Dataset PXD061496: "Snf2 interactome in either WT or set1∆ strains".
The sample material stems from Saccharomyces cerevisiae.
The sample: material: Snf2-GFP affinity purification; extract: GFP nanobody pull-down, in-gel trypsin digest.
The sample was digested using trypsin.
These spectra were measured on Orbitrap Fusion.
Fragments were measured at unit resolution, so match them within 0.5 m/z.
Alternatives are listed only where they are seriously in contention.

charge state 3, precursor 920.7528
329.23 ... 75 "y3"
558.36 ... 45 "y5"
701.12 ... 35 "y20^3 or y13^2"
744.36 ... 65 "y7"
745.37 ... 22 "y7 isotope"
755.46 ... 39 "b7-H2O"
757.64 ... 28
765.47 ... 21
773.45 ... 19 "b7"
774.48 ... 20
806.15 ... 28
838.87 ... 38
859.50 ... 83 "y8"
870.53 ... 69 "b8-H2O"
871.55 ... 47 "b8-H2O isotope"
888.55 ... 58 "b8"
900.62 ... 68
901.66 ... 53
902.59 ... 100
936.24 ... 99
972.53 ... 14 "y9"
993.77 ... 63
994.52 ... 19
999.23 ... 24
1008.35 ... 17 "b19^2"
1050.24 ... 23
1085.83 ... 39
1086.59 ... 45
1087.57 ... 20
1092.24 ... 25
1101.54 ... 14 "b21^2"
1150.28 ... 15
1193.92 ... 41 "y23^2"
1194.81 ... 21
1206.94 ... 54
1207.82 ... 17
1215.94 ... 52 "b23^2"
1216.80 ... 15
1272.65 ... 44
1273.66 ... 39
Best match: EDKSEAIDGNGEIKGEN[Deamidated]IDADNDGPR as its M+1 isotope, probability 55%; else EDKSEAIDGNGEIKGENIDADNDGPR as its M+2 isotope, probability 20%; else EDKSEAIDGN[Deamidated]GEIKGENIDADNDGPR as its M+1 isotope, probability 15%
From protein: Transcription regulatory protein SNF2 (SNF2, P22082)
Measured neutral mass: 2759.237 Da (M+1 peak)